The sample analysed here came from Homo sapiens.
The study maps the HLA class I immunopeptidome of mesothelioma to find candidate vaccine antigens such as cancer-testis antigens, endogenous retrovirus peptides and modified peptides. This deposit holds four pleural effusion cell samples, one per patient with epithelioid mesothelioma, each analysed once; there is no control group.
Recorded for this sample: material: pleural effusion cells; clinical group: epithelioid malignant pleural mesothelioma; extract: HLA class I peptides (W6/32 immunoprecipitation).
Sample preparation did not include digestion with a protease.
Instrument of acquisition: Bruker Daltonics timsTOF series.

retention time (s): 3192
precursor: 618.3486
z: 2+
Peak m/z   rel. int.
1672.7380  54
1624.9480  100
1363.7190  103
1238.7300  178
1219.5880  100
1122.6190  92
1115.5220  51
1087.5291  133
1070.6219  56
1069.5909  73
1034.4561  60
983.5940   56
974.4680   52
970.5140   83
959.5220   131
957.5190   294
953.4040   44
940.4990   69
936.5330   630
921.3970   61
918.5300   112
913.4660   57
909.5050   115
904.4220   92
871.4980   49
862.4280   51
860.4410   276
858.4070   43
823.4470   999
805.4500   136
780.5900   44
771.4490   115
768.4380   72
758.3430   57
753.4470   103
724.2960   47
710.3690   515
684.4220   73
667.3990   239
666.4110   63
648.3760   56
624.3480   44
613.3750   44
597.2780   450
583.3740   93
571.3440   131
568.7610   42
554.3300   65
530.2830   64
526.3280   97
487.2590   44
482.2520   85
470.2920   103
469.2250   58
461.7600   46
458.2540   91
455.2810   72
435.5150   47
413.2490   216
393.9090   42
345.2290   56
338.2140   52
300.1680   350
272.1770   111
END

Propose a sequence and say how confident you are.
{"IWILIDKTSF": "99%"}

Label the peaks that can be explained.
a(2) = 272.18 | b(2) = 300.17 | b(3) = 413.25 | internal-ILID = 455.28 | internal-IDKT = 458.25 | internal-LIDK = 470.29 | y(4) = 482.25 | b(4) = 526.33 | y(5) = 597.28 | y(6) = 710.37 | y(7)-H2O = 805.45 | y(7) = 823.45 | y(8)-H2O = 918.53 | y(8) = 936.53 | b(8) = 983.59 | b(9) = 1070.62 | y(9) = 1122.62

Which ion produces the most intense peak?
What appears at m/z 823.4470 is y(7), namely the last 7 residues (LIDKTSF), charge 1+.

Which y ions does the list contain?
y4, y5, y6, y7, y8 and y9.

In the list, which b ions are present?
b2, b3, b4, b8 and b9.

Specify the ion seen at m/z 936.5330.
Ion y(8) is the peak at m/z 936.5330: the last 8 residues (ILIDKTSF), charge 1+.